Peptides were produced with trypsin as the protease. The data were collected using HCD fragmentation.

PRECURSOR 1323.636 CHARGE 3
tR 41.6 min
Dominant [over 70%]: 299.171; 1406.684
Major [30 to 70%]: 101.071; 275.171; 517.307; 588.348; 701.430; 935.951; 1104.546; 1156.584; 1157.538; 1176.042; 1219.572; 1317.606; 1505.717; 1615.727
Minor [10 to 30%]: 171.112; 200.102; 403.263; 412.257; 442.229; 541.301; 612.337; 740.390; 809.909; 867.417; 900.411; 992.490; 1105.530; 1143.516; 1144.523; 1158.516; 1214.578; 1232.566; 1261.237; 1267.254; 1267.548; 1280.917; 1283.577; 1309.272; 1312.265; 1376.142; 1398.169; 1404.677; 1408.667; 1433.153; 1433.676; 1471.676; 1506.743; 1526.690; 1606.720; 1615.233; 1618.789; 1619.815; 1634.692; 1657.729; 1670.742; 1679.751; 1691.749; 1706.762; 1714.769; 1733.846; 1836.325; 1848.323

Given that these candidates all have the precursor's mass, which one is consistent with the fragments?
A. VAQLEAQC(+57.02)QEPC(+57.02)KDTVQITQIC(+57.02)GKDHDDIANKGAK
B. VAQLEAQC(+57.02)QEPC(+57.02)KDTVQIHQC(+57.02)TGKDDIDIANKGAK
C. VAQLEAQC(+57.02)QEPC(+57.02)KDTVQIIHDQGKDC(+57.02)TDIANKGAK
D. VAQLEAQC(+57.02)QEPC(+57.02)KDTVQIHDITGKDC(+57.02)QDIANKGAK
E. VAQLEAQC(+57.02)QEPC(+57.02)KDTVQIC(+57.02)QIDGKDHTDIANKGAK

D; VAQLEAQC(+57.02)QEPC(+57.02)KDTVQIHDITGKDC(+57.02)QDIANKGAK. How many b and y ions match? 20 for A, 22 for B, 23 for C, 31 for D and 21 for E.

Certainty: high, 99%
Assignments: y3 (275.171) | y4 (403.263) | y5 (517.307) | y6 (588.348) | y7 (701.430) | y10 (1104.546) | y11 (1219.572) | y13 (1404.677) | y14 (1505.717) | y15 (1618.789) | y15++ (809.909) | y16 (1733.846) | y16++ (867.417) | y17++ (935.951) | y18++ (992.490) | y21++ (1156.584) | y25++ (1406.684) | y28++ (1615.233) | y30++ (1714.769) | b2 (171.112) | b3 (299.171) | b4 (412.257) | b5 (541.301) | b6 (612.337) | b7 (740.390) | b8 (900.411) | b10 (1157.538) | b14 (1657.729) | b20++ (1176.042) | b21++ (1232.566) | b25++ (1433.153) | y25-NH3++ (1398.169) | y28-NH3++ (1606.720) | y29-NH3++ (1670.742) | precursor-H2O+++ (1317.606) | int AQ (200.102) | int AQLE (442.229) | immonium Q (101.071) | y28++ isotope (1615.727)